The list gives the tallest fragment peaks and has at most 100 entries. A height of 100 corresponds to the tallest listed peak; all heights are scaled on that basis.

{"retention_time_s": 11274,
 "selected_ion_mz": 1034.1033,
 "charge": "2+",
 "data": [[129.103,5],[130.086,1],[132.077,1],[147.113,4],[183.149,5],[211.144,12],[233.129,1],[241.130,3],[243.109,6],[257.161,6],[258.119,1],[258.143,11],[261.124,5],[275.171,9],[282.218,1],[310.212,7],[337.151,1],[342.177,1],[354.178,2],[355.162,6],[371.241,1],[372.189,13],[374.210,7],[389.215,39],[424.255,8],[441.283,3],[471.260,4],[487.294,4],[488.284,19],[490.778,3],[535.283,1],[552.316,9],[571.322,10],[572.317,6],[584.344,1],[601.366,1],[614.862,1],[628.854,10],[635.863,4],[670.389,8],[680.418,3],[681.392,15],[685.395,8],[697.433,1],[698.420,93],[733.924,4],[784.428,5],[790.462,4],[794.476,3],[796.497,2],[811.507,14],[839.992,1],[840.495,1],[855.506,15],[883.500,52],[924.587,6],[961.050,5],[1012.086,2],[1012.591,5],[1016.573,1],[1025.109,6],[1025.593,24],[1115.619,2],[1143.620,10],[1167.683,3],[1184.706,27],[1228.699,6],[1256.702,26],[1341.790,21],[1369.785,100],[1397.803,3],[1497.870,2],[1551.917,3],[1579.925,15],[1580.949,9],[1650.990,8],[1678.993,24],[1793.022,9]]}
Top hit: TRIAEVGGVPYLLPLVNQK
Probability correct: 99%
Also possible: none in contention
Chemical formula: C95H159N25O26 | Calculated mass: 2066.1888 Da | Error: +1.6 ppm | Intensity explained: 93% | Source protein: Ester hydrolase C11orf54 (C11orf54, Q9H0W9) | Taxon: Homo sapiens | Precursor neutral mass: 2066.192 Da | Residues the ladder does not order: T1-I3, A4-E5
Matched peaks: 129.103 is y1-H2O; 130.086 is y1-NH3; 147.113 is y1; 183.149 is internal LP-CO; 211.144 is internal LP; 233.129 is internal PY-CO; 241.130 is b2-NH3; 243.109 is internal NQ; 257.161 is y2-H2O; 258.143 is y2-NH3; 261.124 is internal PY; 275.171 is y2; 310.212 is internal PLV; 342.177 is internal VNQ; 371.241 is b3; 372.189 is y3-NH3; 374.210 is internal PYL; 389.215 is y3; 424.255 is internal PLVN; 471.260 is y4-NH3; 487.294 is internal PYLL; 488.284 is y4; 490.778 is b10(2+); 552.316 is internal PLVNQ; 571.322 is b5; 572.317 is b11(2+); 584.344 is y5-NH3; 601.366 is y5; 628.854 is b12(2+); 670.389 is b6; 681.392 is y6-NH3; 685.395 is b13(2+); 697.433 is internal PYLLPL; 698.420 is y6; 733.924 is b14(2+); 784.428 is b8; 790.462 is b15(2+); 794.476 is y7-NH3; 811.507 is y7; 839.992 is b16(2+); 840.495 is b16(2+) iso1; 855.506 is a9; 883.500 is b9; 924.587 is y8; 961.050 is b18(2+); 1025.593 is precursor-NH3(2+); 1115.619 is a11; 1143.620 is b11; 1167.683 is y10-NH3; 1184.706 is y10; 1228.699 is a12; 1256.702 is b12; 1341.790 is a13; 1369.785 is b13; 1397.803 is y13; 1579.925 is b15; 1650.990 is a16; 1678.993 is b16; 1793.022 is b17

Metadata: The biological source of the sample is Homo sapiens. Sample details: method: Q Exactive, LC-MS/MS. The protease here was trypsin. Tandem mass spectra were obtained by HCD.